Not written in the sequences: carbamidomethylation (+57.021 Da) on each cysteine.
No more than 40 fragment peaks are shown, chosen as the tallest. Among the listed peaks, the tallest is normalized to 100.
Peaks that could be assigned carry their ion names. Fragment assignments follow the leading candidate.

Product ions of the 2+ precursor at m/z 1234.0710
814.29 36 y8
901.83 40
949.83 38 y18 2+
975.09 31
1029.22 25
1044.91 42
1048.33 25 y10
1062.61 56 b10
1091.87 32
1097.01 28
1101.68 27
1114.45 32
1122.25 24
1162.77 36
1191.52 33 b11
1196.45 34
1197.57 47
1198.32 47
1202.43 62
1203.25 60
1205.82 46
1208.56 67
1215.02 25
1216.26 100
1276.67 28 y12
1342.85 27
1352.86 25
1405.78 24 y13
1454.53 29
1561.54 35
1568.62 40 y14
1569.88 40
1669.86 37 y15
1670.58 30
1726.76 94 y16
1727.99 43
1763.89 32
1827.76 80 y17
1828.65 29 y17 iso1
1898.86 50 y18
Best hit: YGYNAATGTYEDLM[Oxidation]SAGIIDPTK
P(correct): 90%
Also possible: none
PTMs: oxidation on M14
Formula: C108H163N25O39S
Calculated mass: 2466.1261 Da
Intensity explained: 35%
Bond coverage: 9 of 22
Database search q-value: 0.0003
Observed mass: 2466.127 Da

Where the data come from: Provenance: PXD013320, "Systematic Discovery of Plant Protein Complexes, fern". Sample from Ceratopteris richardii. Sample conditions: run type: fraction series; material: frond extract; extract: native extract, size exclusion chromatography. The proteins had been digested by trypsin. The instrument was Orbitrap Fusion. Fragments were measured at unit resolution, so match them within 0.5 m/z.